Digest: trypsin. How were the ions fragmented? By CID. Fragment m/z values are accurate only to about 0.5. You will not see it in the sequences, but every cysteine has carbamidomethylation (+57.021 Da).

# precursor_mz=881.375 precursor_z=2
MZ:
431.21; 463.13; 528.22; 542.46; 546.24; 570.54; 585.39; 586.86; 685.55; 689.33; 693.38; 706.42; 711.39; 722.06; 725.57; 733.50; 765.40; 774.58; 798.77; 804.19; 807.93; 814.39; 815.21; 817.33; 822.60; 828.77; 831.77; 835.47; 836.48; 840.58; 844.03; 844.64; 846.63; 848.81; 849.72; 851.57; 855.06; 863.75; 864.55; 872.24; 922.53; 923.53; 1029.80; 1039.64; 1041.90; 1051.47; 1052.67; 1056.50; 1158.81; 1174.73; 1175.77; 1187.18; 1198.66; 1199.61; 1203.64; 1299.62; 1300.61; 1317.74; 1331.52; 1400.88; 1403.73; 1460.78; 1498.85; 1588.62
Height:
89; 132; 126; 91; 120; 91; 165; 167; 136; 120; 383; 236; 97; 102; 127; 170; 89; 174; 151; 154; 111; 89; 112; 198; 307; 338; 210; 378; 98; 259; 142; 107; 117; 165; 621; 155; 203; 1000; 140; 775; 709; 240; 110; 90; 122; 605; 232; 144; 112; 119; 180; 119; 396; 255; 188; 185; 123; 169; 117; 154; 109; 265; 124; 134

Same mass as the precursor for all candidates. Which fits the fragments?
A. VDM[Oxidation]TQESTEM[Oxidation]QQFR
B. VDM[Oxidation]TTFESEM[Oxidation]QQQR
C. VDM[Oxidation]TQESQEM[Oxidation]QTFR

Choice B, VDM[Oxidation]TTFESEM[Oxidation]QQQR. A count of matched b and y ions gives 6 for A, 16 for B and 5 for C.

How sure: firm
Fragment annotation: 431.21 [y3]; 546.24 [b5-H2O]; 693.38 [b6-H2O]; 706.42 [y5]; 711.39 [b6]; 774.58 [y12²⁺]; 835.47 [y6]; 836.48 [y6 M+1]; 840.58 [b7]; 872.24 [prec-H2O²⁺]; 922.53 [y7]; 923.53 [y7 M+1]; 1051.47 [y8]; 1052.67 [y8 M+1]; 1056.50 [b9]; 1198.66 [y9]; 1199.61 [y9 M+1]; 1203.64 [b10]; 1299.62 [y10]; 1300.61 [y10 M+1]; 1331.52 [b11]